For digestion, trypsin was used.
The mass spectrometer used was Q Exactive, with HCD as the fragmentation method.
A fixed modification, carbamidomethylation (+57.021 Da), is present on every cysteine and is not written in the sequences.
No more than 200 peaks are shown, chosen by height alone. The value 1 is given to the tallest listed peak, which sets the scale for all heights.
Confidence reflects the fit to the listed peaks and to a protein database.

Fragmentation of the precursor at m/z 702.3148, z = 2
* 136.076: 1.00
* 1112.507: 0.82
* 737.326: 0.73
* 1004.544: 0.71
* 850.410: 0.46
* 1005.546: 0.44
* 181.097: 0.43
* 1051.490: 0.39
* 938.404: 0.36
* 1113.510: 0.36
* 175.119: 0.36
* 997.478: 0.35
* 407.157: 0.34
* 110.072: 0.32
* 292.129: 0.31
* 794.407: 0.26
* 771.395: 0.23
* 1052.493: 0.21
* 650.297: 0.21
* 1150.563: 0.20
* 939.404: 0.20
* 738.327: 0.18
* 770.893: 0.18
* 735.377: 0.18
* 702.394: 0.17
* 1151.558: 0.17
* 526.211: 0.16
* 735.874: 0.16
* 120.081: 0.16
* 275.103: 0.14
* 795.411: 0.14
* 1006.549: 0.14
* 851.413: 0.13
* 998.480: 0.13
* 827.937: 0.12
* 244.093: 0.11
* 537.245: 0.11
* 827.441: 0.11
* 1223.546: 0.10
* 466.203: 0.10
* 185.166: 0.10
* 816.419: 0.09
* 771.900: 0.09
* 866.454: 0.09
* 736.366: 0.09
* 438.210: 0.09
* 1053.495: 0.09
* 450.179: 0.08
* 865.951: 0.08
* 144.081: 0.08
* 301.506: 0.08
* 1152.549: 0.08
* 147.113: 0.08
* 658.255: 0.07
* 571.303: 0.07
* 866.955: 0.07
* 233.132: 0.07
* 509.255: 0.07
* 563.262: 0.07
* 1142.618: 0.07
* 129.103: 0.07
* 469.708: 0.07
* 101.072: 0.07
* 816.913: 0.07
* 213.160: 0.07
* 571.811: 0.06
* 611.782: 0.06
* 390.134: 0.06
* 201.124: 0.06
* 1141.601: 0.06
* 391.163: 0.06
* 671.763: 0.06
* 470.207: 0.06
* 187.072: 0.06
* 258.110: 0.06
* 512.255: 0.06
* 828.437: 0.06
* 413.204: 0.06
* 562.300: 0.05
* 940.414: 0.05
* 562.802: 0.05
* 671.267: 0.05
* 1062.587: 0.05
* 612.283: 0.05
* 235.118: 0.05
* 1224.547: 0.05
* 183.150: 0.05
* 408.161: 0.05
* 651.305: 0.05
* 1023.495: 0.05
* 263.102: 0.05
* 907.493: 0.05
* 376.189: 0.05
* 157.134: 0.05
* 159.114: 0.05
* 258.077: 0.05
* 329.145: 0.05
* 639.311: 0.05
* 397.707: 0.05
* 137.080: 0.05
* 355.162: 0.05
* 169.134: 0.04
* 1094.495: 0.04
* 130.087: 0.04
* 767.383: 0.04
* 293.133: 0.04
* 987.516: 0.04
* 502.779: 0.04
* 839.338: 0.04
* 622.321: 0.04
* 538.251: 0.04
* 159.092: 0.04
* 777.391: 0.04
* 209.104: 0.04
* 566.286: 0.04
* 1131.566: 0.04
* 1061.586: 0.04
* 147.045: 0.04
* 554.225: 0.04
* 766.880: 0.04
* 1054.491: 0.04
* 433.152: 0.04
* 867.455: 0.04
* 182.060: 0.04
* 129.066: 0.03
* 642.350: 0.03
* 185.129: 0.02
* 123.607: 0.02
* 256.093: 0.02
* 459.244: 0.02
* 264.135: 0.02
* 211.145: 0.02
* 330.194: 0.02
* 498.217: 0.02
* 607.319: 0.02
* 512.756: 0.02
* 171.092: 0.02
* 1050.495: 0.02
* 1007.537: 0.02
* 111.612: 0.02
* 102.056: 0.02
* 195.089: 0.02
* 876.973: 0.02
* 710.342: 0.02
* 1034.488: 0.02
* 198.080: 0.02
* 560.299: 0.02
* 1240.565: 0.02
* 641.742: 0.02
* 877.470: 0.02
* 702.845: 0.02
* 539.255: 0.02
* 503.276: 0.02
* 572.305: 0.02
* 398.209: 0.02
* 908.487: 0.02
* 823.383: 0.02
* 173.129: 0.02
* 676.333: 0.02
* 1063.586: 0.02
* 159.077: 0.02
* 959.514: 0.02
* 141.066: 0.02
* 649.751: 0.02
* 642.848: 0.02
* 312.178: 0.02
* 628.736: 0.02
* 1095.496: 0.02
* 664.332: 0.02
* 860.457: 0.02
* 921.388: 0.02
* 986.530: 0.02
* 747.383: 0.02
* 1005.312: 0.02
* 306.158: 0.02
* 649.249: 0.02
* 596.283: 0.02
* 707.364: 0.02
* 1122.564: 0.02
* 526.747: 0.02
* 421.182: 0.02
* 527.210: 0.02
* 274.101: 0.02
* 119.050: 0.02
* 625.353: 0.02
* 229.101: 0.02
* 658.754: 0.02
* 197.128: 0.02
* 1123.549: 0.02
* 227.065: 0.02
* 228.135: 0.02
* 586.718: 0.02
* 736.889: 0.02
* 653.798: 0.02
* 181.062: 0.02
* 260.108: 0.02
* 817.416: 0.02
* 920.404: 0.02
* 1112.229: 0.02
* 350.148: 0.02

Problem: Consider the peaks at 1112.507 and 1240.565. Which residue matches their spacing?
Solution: Subtraction gives 128.058, which matches the residue mass of glutamine (Q) (128.059).

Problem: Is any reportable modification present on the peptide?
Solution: Negative.

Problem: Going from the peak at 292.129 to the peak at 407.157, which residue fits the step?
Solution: Spacing 115.028 -> aspartate (D), residue mass 115.027.

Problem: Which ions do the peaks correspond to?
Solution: 175.119 y1, 450.179 y3, 563.262 y4, 650.297 y5, 737.326 y6, 850.410 y7, 997.478 y8, 1112.507 y9, 1240.565 y10, 292.129 b2, 407.157 b3, 554.225 b4, 433.152 y3-NH3, 1094.495 y9-H2O, 1223.546 y10-NH3, 611.782 y10-H2O(2+), 275.103 b2-NH3, 390.134 b3-NH3, 264.135 a2, 173.129 int. LS-CO, 201.124 int. LS, 244.093 int. QD, 263.102 int. DF, 376.189 int. DFL, 391.163 int. QDF, 101.072 imm Q, 120.081 imm F, 136.076 imm Y, 137.080 imm Y M+1, 293.133 b2 M+1, 408.161 b3 M+1, 612.283 y10-H2O(2+) M+1, 651.305 y5 M+1, 738.327 y6 M+1, 851.413 y7 M+1, 998.480 y8 M+1, 1095.496 y9-H2O M+1, 1113.510 y9 M+1, 1224.547 y10-NH3 M+1

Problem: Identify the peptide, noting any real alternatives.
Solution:
  YQDFLSSLCDR | 99%

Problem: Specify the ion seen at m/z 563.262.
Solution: At m/z 563.262 the ion is y4, which denotes the last 4 residues (LCDR), charge 1+.

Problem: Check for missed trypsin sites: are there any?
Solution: No, none.

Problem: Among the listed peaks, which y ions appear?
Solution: y1, y3, y4, y5, y6, y7, y8, y9 and y10.

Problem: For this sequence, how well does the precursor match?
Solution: The computed m/z is 702.3166; the error is therefore -2.6 ppm.